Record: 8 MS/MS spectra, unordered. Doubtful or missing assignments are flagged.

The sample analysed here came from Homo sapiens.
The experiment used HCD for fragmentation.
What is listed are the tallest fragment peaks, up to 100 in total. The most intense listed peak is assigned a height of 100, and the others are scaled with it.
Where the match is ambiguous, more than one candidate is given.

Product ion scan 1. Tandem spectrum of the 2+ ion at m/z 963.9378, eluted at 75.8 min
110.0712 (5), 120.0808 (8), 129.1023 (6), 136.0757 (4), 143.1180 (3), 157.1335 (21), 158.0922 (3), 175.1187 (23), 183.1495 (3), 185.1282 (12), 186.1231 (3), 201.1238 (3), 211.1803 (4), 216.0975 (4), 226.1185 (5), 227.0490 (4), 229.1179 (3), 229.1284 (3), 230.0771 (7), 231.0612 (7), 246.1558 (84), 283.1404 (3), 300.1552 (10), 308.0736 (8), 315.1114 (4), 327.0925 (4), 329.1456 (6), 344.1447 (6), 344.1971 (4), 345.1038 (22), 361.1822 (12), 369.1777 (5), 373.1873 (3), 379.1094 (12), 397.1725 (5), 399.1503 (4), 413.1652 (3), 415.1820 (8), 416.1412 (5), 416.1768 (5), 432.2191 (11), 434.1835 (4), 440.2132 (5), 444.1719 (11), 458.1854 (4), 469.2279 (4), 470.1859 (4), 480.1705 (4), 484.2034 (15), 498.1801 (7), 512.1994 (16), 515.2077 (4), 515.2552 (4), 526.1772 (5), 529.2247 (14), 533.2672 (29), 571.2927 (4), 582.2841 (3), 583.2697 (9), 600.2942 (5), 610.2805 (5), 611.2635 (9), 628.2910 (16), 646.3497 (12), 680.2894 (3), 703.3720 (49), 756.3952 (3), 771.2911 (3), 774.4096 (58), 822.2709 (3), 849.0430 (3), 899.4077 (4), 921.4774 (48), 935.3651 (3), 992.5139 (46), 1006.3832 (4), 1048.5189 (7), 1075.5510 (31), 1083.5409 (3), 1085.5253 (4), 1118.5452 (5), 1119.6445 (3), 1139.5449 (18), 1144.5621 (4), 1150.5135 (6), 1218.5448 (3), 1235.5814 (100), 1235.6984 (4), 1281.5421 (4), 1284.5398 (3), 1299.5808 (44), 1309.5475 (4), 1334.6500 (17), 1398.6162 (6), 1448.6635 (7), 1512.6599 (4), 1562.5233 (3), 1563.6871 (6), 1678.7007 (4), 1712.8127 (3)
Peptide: ALDDNVC(cam)M(ox)AFAGLTADAR
Conf.: very high, 99%
Elemental formula: C79H127N23O29S2
Precursor mass error: -0.1 ppm
Matched intensity: 77%
Bond coverage: 16 of 17
Ion assignments:
mz,ion
175.1187,y1
246.1558,y2
361.1822,y3
432.2191,y4
533.2672,y5
646.3497,y6
703.3720,y7
774.4096,y8
921.4774,y9
992.5139,y10
1139.5449,y11
1299.5808,y12
185.1282,b2
300.1552,b3
415.1820,b4
529.2247,b5
628.2910,b6
935.3651,b8
158.0922,y1-NH3
229.1284,y2-NH3
515.2552,y5-H2O
756.3952,y8-H2O
1075.5510,y11-CH4SO
1235.5814,y12-CH4SO
1334.6500,y13-CH4SO
397.1725,b4-H2O
512.1994,b5-NH3
610.2805,b6-H2O
611.2635,b6-NH3
771.2911,b7-NH3
157.1335,a2
600.2942,a6
201.1238,int. LD-CO
229.1179,int. LD
230.0771,int. DN
231.0612,int. DD
308.0736,int. C(cam)M(ox)
329.1456,int. DNV
344.1447,int. LDD
345.1038,int. DDN
379.1094,int. C(cam)M(ox)A
444.1719,int. DDNV
458.1854,int. LDDN
526.1772,int. C(cam)M(ox)AF
120.0808,imm(F)

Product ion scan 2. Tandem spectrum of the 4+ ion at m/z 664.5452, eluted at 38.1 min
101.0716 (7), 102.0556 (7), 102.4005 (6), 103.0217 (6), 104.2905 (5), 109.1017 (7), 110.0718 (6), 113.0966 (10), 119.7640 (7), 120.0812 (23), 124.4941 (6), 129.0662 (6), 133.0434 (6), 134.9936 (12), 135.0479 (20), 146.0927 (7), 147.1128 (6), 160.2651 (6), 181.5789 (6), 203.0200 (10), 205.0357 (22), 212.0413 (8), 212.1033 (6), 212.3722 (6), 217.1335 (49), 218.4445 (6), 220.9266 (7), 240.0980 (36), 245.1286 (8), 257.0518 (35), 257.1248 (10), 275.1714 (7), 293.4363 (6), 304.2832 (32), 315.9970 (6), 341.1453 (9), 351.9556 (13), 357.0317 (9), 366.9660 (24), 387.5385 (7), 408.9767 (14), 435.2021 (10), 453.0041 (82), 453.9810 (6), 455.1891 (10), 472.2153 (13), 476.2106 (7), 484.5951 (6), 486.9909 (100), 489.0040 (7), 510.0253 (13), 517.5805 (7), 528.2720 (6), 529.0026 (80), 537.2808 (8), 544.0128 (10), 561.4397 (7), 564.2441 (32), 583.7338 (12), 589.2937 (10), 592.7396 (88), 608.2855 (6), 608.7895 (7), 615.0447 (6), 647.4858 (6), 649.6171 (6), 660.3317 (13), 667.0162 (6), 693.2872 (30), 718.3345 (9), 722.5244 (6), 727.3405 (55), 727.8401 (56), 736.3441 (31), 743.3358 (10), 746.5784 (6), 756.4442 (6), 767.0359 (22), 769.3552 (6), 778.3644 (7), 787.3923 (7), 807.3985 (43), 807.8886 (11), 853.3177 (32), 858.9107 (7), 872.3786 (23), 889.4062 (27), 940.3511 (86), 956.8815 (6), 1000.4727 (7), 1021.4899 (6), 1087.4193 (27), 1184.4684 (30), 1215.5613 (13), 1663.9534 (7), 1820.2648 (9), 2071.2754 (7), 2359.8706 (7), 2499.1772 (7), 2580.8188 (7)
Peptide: (carb)-YHKLTEHFDEKPFSC(cam)EEC(cam)GAK
Conf.: high, 90%
Elemental formula: C115H167N31O38S2
Precursor mass error: -0.5 ppm
Matched intensity: 31%
Bond coverage: 9 of 20
Ion assignments:
mz,ion
147.1128,y1
275.1714,y3
435.2021,y4
564.2441,y5
693.2872,y6
853.3177,y7
940.3511,y8
1087.4193,y9
1184.4684,y10
592.7396,y10++
583.7338,y10-H2O++
727.3405,b11-H2O++
727.8401,b11-NH3++
102.0556,imm(E)
110.0718,imm(H)
120.0812,imm(F)
133.0434,imm(C(cam))

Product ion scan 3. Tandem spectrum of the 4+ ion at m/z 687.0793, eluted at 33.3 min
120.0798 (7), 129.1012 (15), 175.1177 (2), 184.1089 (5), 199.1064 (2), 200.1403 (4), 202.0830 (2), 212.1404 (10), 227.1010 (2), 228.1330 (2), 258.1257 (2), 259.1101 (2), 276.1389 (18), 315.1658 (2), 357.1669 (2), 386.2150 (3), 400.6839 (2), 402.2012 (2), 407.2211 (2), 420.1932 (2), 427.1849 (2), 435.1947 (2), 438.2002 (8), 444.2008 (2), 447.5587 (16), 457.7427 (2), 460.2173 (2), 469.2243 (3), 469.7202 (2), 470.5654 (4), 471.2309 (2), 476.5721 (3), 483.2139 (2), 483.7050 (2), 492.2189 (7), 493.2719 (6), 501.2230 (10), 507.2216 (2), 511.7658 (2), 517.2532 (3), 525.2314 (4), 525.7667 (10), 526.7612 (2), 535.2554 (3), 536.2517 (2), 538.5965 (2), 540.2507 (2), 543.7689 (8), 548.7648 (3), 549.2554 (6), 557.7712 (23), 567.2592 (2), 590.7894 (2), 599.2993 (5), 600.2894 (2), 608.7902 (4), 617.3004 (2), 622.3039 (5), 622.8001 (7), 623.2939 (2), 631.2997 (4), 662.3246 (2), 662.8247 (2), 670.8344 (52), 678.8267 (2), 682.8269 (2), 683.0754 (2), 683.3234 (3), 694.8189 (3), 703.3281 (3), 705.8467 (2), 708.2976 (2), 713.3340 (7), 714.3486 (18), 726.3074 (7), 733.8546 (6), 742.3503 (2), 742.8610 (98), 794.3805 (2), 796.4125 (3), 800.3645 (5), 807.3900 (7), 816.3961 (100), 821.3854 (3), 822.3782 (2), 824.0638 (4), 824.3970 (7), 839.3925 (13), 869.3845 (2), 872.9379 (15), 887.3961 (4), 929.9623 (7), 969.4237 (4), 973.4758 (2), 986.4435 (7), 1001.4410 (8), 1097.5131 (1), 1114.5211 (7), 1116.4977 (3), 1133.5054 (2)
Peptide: M(ox)KPPGGESSNLFGSPEEATPSSRPNR
Conf.: very high, 99%
Elemental formula: C114H181N35O42S
Precursor mass error: +2.1 ppm
Matched intensity: 80%
Bond coverage: 15 of 25
Ion assignments:
mz,ion
175.1177,y1
386.2150,y3
407.2211,y7++
457.7427,y8++
493.2719,y9++
622.3039,y11++
670.8344,y12++
447.5587,y12+++
714.3486,y13++
476.5721,y13+++
742.8610,y14++
816.3961,y15++
872.9379,y16++
929.9623,y17++
973.4758,y18++
824.0638,y24+++
276.1389,b2
713.3340,b7
357.1669,b7++
800.3645,b8
400.6839,b8++
887.3961,b9
444.2008,b9++
1001.4410,b10
501.2230,b10++
1114.5211,b11
557.7712,b11++
631.2997,b12++
703.3281,b14++
796.4125,y7-NH3
662.3246,y12-NH3++
705.8467,y13-NH3++
733.8546,y14-H2O++
807.3900,y15-H2O++
212.1404,b2-CH4SO
258.1257,b2-H2O
259.1101,b2-NH3
567.2592,b6-NH3
869.3845,b9-H2O
435.1947,b9-H2O++
492.2189,b10-H2O++
1097.5131,b11-NH3
548.7648,b11-H2O++
549.2554,b11-NH3++
694.8189,b14-NH3++
682.8269,precursor-NH3++++
199.1064,int. TP
200.1403,int. NL-CO
202.0830,int. SN
228.1330,int. NL
315.1658,int. SNL
402.2012,int. SSNL
427.1849,int. PEEA
438.2002,int. PPGGE
525.2314,int. PPGGES
120.0798,imm(F)
622.8001,y11++ isotope
662.8247,y12-NH3++ isotope
683.0754,precursor-NH3++++ isotope
683.3234,precursor-NH3++++ 2nd isotope
824.3970,y24+++ isotope

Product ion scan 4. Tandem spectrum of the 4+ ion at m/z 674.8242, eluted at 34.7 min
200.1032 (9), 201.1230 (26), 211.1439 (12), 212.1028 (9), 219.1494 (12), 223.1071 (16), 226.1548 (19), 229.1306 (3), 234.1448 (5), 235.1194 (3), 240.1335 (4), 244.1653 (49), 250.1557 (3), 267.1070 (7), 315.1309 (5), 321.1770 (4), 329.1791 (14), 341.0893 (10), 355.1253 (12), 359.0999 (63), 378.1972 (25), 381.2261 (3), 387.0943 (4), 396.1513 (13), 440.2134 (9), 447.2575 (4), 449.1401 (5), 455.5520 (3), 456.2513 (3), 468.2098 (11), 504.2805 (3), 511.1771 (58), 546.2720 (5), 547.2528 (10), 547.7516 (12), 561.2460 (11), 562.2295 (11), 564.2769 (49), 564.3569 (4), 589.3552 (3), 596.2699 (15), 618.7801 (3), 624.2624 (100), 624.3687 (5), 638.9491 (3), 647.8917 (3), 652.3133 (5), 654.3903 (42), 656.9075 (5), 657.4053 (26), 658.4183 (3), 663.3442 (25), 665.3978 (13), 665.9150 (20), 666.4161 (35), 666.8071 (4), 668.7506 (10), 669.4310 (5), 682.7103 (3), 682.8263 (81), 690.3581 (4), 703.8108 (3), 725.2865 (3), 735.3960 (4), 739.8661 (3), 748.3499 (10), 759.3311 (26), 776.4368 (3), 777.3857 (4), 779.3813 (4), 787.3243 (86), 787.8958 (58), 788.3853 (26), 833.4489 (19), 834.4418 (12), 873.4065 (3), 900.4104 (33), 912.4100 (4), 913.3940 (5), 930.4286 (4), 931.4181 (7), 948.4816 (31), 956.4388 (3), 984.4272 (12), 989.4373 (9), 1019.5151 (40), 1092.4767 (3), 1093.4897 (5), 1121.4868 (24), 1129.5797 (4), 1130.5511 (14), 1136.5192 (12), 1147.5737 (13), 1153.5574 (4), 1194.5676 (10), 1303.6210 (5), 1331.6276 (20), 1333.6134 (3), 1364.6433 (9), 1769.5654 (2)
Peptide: TDM(ox)AKLEEC(cam)VRSIQADGLVWGSSK
Conf.: high, 90%
Elemental formula: C113H186N32O40S2
Precursor mass error: -9.9 ppm
Matched intensity: 17%
Bond coverage: 10 of 23
Ion assignments:
mz,ion
234.1448,y2
321.1770,y3
378.1972,y4
564.2769,y5
663.3442,y6
776.4368,y7
833.4489,y8
948.4816,y9
1019.5151,y10
1147.5737,y11
546.2720,y5-H2O
547.2528,y5-NH3
1130.5511,y11-NH3
666.8071,b11-NH3++

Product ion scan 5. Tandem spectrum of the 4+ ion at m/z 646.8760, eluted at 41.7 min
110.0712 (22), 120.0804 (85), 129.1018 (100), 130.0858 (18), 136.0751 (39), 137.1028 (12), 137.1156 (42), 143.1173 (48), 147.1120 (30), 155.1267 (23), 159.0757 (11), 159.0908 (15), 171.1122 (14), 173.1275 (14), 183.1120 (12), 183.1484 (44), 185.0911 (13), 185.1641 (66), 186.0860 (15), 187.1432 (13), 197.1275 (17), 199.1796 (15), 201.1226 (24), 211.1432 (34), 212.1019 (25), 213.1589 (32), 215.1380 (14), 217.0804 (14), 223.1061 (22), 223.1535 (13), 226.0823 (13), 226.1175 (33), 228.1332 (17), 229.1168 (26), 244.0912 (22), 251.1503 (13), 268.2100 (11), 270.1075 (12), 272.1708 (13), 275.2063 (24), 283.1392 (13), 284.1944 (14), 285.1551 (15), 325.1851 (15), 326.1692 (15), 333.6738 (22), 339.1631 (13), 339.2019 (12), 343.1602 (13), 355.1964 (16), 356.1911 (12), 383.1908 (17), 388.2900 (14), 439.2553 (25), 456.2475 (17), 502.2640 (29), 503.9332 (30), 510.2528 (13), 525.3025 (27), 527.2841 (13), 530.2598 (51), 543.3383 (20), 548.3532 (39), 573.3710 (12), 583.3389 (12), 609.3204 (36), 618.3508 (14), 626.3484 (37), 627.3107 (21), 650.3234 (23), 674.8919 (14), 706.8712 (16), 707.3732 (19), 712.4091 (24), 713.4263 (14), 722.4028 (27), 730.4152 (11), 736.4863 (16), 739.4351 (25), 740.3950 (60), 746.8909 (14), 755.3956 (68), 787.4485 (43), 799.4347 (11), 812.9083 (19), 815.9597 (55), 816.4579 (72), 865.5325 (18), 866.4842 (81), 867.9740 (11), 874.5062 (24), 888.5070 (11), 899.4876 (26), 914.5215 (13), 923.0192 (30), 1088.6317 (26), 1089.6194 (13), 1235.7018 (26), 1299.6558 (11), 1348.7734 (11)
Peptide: IVENLGILTGPQLFSLNKEELKK isolated at M+1
Conf.: high, 90%
Elemental formula: C118H199N29O35
Matched intensity: 42%
Bond coverage: 14 of 22
Ion assignments:
mz,ion
147.1120,y1
275.2063,y2
388.2900,y3
888.5070,y7
1088.6317,y9
618.3508,y10++
674.8919,y11++
787.4485,y13++
525.3025,y13+++
815.9597,y14++
866.4842,y15++
923.0192,y16++
213.1589,b2
456.2475,b4
626.3484,b6
739.4351,b7
1235.7018,b12
1348.7734,b13
129.1018,y1-H2O
130.0858,y1-NH3
730.4152,y12-NH3++
914.5215,y16-NH3++
609.3204,b6-NH3
722.4028,b7-NH3
1089.6194,b11-H2O
185.1641,a2
283.1392,int. GPQ
284.1944,int. LGI
285.1551,int. NLG
339.2019,int. PQL
343.1602,int. VEN
120.0804,imm(F)
816.4579,y14++ isotope

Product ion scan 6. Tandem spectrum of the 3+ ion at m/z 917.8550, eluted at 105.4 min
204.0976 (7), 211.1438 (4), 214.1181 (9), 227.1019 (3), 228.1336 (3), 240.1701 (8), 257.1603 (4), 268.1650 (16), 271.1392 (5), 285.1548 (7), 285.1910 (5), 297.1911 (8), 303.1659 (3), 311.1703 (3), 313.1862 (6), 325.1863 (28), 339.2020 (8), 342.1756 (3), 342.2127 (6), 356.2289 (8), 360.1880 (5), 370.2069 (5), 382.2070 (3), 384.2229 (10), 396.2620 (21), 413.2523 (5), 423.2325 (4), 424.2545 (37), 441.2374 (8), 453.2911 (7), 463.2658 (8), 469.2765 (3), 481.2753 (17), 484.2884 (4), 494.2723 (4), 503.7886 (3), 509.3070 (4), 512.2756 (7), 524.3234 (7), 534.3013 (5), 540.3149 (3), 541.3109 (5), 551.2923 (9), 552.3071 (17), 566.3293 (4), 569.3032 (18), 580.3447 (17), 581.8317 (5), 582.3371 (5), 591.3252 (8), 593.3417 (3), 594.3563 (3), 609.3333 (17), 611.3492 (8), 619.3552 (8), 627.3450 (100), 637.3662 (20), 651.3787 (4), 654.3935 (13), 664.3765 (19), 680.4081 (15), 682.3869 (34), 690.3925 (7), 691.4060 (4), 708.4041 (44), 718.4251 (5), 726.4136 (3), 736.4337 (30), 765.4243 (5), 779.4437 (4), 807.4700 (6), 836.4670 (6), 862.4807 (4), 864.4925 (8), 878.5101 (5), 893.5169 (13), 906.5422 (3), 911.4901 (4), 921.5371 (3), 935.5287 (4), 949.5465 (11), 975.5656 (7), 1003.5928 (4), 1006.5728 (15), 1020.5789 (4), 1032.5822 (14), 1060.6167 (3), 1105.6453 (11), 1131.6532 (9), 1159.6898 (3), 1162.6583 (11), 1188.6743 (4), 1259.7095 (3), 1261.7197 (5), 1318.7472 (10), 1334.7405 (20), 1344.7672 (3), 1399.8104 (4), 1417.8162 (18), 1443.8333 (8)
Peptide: AAAGLGAGIPGLGVGVGVPGLGVGAGVPGLGVGAG
Conf.: very high, 99%
Elemental formula: C123H207N35O36
Precursor mass error: -0.4 ppm
Matched intensity: 53%
Bond coverage: 21 of 34
Ion assignments:
mz,ion
204.0976,y3
303.1659,y4
360.1880,y5
627.3450,y8
726.4136,y9
911.4901,y12
1334.7405,y17
214.1181,b3
271.1392,b4
384.2229,b5
512.2756,b7
569.3032,b8
682.3869,b9
779.4437,b10
836.4670,b11
949.5465,b12
1006.5728,b13
1105.6453,b14
1162.6583,b15
1261.7197,b16
1318.7472,b17
1417.8162,b18
285.1548,y4-H2O
423.2325,b6-H2O
494.2723,b7-H2O
551.2923,b8-H2O
664.3765,b9-H2O
1399.8104,b18-H2O
356.2289,a5
484.2884,a7
541.3109,a8
654.3935,a9
228.1336,int. GLG
268.1650,int. GIP
311.1703,int. GVPG
313.1862,int. AAGL
325.1863,int. GIPG
339.2020,int. AGIP
424.2545,int. PGLGV
481.2753,int. PGLGVG

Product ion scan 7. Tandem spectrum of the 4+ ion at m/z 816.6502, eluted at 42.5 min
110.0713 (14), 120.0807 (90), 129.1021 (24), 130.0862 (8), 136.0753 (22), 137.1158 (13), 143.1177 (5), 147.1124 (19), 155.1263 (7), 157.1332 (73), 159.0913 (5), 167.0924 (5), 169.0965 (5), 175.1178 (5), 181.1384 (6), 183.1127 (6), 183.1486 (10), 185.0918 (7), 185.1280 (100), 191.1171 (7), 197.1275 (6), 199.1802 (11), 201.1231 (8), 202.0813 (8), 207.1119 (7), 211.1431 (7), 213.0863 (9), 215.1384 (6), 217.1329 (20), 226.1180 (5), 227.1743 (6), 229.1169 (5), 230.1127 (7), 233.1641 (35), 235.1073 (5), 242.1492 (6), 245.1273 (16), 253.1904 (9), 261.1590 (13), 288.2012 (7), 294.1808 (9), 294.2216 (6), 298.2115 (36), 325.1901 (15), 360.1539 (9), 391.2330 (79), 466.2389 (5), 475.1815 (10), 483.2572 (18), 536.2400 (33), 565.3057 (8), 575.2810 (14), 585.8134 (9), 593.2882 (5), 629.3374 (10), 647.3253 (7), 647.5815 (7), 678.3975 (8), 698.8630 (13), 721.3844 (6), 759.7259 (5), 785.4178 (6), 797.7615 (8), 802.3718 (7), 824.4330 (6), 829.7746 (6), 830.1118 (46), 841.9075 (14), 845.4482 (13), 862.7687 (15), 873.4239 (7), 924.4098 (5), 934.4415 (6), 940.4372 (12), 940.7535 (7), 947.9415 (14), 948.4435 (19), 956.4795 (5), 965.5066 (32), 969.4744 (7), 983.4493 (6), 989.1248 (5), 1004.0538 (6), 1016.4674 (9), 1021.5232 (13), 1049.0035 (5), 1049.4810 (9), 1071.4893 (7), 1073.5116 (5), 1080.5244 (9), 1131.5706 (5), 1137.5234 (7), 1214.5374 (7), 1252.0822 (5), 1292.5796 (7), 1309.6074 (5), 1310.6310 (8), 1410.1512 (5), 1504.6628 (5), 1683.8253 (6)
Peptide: ALLFSNNTQELHPDPFQTEDPFKSDPFK isolated at M+1
Conf.: moderate, 80%
Lower-ranked matches: something unlisted [very low, 20%]
Ion assignments:
mz,ion
147.1124,y1
294.1808,y2
391.2330,y3
593.2882,y5
721.3844,y6
965.5066,y8
483.2572,y8++
1080.5244,y9
1310.6310,y11
841.9075,y14++
947.9415,y16++
1016.4674,y17++
1137.5234,y19++
1252.0822,y21++
989.1248,y25+++
185.1280,b2
298.2115,b3
129.1021,y1-H2O
130.0862,y1-NH3
575.2810,y5-H2O
629.3374,b6-NH3
157.1332,a2
185.0918,int. PD-CO
199.1802,int. LL-CO
202.0813,int. SN
207.1119,int. FS-CO
213.0863,int. PD
217.1329,int. PF-CO
227.1743,int. LL
230.1127,int. TQ
233.1641,int. LF-CO
235.1073,int. FS
245.1273,int. PF
261.1590,int. LF
360.1539,int. DPF
110.0713,imm(H)
120.0807,imm(F)
948.4435,y16++ isotope

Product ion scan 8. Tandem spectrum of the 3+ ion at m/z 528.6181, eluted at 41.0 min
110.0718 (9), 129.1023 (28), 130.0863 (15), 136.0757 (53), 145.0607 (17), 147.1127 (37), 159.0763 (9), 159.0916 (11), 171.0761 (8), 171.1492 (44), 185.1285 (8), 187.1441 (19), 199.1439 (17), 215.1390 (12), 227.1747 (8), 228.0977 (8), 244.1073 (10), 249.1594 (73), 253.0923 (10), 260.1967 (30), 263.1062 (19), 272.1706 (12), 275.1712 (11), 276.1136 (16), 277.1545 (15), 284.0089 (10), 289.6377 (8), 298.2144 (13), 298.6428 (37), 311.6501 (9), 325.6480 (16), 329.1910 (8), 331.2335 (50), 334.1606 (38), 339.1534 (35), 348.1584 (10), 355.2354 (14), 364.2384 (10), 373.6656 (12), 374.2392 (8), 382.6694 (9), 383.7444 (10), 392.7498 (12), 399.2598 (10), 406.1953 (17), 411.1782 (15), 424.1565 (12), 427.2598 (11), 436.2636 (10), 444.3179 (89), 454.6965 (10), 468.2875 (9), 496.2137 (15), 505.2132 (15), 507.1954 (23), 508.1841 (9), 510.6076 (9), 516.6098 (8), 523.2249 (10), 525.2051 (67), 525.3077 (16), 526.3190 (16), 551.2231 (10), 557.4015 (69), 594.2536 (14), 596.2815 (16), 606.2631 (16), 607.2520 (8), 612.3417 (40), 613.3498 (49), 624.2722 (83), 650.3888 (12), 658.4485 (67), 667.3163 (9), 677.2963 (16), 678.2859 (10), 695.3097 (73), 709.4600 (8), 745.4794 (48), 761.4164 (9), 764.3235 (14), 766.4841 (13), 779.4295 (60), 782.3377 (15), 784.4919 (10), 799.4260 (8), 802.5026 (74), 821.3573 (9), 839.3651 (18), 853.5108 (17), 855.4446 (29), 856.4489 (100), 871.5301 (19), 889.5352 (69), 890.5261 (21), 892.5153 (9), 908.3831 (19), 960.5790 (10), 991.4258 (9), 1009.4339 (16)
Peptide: TGNHDVASGSTILALK
Conf.: very high, 99%
Elemental formula: C67H114N20O24
Precursor mass error: +0.6 ppm
Matched intensity: 56%
Bond coverage: 12 of 15
Ion assignments:
mz,ion
147.1127,y1
260.1967,y2
331.2335,y3
444.3179,y4
557.4015,y5
658.4485,y6
745.4794,y7
802.5026,y8
889.5352,y9
960.5790,y10
159.0763,b2
525.2051,b5
263.1062,b5++
624.2722,b6
695.3097,b7
348.1584,b7++
782.3377,b8
839.3651,b9
129.1023,y1-H2O
130.0863,y1-NH3
364.2384,y7-H2O++
784.4919,y8-H2O
392.7498,y8-H2O++
871.5301,y9-H2O
436.2636,y9-H2O++
507.1954,b5-H2O
606.2631,b6-H2O
607.2520,b6-NH3
677.2963,b7-H2O
678.2859,b7-NH3
339.1534,b7-H2O++
382.6694,b8-H2O++
821.3573,b9-H2O
411.1782,b9-H2O++
908.3831,b10-H2O
454.6965,b10-H2O++
1009.4339,b11-H2O
596.2815,a6
667.3163,a7
145.0607,int. SG
185.1285,int. LA
187.1441,int. TI-CO
215.1390,int. TI
227.1747,int. IL
253.0923,int. HD
298.2144,int. ILA
399.2598,int. TILA
424.1565,int. GNHD
110.0718,imm(H)